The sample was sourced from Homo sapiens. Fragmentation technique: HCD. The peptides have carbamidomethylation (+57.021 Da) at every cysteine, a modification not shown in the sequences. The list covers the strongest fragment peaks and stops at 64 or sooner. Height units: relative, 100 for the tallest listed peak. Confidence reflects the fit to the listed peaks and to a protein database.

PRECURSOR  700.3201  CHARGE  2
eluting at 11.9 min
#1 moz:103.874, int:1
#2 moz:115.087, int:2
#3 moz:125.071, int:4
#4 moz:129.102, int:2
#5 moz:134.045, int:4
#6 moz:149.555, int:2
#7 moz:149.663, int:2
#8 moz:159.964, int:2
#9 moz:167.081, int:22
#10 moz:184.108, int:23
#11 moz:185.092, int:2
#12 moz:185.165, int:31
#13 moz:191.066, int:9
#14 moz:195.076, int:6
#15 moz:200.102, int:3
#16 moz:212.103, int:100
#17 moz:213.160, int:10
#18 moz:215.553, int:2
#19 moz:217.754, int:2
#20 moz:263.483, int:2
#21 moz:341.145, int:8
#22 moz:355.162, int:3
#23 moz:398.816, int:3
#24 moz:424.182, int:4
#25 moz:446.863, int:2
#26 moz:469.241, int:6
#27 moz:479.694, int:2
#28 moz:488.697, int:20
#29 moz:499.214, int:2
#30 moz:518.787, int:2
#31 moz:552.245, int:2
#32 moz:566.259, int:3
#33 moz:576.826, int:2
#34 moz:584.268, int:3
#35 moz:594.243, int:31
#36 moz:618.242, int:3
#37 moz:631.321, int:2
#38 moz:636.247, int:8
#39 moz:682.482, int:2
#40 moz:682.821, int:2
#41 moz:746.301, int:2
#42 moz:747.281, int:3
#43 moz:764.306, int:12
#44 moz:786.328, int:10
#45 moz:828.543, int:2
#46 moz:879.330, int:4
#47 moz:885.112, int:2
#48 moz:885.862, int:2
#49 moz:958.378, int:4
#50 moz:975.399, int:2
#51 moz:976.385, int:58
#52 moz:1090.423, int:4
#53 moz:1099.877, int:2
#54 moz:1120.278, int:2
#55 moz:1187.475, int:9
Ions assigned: 212.10 [internal-PN] | 976.39 [y9+] | 185.17 [a2+] | 594.24 [y11++] | 184.11 [internal-PN-CO] | 488.70 [y9++] | 764.31 [y7+] | 213.16 [b2+] | 191.07 [y2+] | 1187.48 [y11+] | 636.25 [y6+] | 341.15 [internal-PDQ] | 469.24 [internal-PDQK] | 1090.42 [y10+] | 958.38 [y9-H2O+] | 424.18 [internal-PNPD] | 879.33 [y8+] | 134.05 [y1+] | 584.27 [internal-PDQKD] | 747.28 [y7-NH3+] | 618.24 [y6-H2O+] | 479.69 [y9-H2O++] | 746.30 [y7-H2O+] | 552.25 [internal-PNPDQ]
Hits:
- LVPNPDQKDSDGD, probability 0.99
Modified residues: none; Theoretical neutral mass: 1398.6263 Da; Precursor error: -0.5 ppm; Matched intensity: 78%; Protein: Thrombospondin-1 (THBS1, P07996); Protein positions: 912-924; Species: Homo sapiens